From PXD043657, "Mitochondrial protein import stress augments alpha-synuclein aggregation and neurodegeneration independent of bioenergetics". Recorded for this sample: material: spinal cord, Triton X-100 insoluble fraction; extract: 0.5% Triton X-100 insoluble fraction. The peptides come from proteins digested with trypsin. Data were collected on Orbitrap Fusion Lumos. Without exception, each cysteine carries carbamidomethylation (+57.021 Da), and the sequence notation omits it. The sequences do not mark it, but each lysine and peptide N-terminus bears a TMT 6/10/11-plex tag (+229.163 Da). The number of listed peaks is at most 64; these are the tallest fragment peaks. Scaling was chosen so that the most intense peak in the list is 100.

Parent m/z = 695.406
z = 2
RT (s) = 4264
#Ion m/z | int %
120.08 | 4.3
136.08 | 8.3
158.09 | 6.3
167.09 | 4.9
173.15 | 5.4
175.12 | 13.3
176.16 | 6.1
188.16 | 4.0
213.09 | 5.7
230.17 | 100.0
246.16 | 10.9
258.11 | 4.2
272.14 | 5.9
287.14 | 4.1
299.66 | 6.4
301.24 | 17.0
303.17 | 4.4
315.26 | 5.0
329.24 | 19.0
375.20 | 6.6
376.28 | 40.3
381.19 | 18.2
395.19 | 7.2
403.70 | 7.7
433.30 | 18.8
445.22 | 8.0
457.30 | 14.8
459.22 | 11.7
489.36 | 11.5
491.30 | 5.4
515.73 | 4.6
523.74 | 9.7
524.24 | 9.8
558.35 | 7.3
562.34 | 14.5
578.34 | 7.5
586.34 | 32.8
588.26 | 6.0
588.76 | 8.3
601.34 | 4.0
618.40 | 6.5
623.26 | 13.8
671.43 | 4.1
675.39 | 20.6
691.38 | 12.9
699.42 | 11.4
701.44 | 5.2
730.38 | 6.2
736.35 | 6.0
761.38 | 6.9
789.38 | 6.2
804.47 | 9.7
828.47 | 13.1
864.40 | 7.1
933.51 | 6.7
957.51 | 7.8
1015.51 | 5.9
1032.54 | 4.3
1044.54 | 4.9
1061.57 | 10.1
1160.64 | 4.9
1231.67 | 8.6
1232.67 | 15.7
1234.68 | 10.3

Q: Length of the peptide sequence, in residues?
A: It has 8 residues.

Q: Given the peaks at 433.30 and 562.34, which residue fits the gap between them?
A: The residue mass of glutamate (E) is 129.04, which matches the gap of 129.04.

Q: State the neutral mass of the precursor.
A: The value is 1388.797 Da, the product of (m/z − 1.00728) and 2.

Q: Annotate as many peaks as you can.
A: whole tag at 230.17; a1 at 301.24; b1 at 329.24; y1 at 376.28; y2 at 433.30; b2 at 457.30; a3 at 558.35; y3 at 562.34; b3 at 586.34; a4 at 671.43; y4 at 691.38; b4 at 699.42; y5 at 804.47; b5 at 828.47; y6 at 933.51; b6 at 957.51; y7-NH3 at 1044.54; y7 at 1061.57

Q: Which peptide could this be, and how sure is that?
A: VQEIEEGK - 0.99
Likely interfering peptide: IEEELGDEAR (2+), giving y1 at 175.12; y2 at 246.16; y3 at 375.20; b3 at 601.34; b4 at 730.38; y7 at 789.38; b7 at 1015.51